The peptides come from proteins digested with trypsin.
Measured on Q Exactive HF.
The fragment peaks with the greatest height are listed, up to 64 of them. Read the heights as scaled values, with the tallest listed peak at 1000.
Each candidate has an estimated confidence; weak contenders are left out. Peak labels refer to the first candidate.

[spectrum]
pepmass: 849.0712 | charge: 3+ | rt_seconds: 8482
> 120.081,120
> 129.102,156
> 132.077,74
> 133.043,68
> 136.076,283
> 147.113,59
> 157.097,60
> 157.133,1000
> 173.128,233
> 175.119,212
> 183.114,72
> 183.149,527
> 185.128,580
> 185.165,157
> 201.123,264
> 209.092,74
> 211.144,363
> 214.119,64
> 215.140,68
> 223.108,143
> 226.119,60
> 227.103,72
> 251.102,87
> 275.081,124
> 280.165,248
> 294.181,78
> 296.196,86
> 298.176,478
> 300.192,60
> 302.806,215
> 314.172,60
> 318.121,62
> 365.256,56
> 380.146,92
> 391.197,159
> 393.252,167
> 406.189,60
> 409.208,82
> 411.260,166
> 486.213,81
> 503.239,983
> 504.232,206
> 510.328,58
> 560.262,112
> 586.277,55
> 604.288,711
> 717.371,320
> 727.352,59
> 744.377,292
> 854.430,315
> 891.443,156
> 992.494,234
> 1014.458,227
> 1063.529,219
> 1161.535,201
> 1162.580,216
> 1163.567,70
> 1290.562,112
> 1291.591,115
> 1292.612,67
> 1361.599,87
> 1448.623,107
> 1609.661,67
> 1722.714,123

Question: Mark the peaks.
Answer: y1 +R at 175.119; y3 +AC(cam) at 406.189; y4 +P at 503.239; y5 +T at 604.288; y6 +I at 717.371; y7 +H at 854.430; y8 +C(cam) at 1014.458; y9 +F at 1161.535; y10 +E at 1290.562; y11 +A at 1361.599; y12 +S at 1448.623; y14 +NC(cam) at 1722.714; b2 +AL at 185.128; b3 +E at 314.172; y2-NH3 at 318.121; y4-NH3 at 486.213; y5-H2O at 586.277; a2 at 157.133; int. LS-CO at 173.128; int. LS-H2O at 183.114; int. PL-CO at 183.149; int. LS at 201.123; int. EP-H2O at 209.092; int. PL at 211.144; int. VN at 214.119; int. IT at 215.140; int. EP at 227.103; int. NC(cam) at 275.081; int. PLS-H2O at 280.165; int. PLS at 298.176; int. SLV at 300.192; int. PLSL at 411.260; int. PLSLV at 510.328; immonium F at 120.081; immonium C(cam) at 133.043

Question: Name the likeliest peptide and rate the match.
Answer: ALEPLSLVNC(cam)SAEFC(cam)HITPAC(cam)R (99%)
Looks chimeric with: GVSYEVATFPWAASGR, 2+, precursor 849.42. Ions: b2 at 157.097; y7 at 744.377; y8 at 891.443; y9 at 992.494; y10 at 1063.529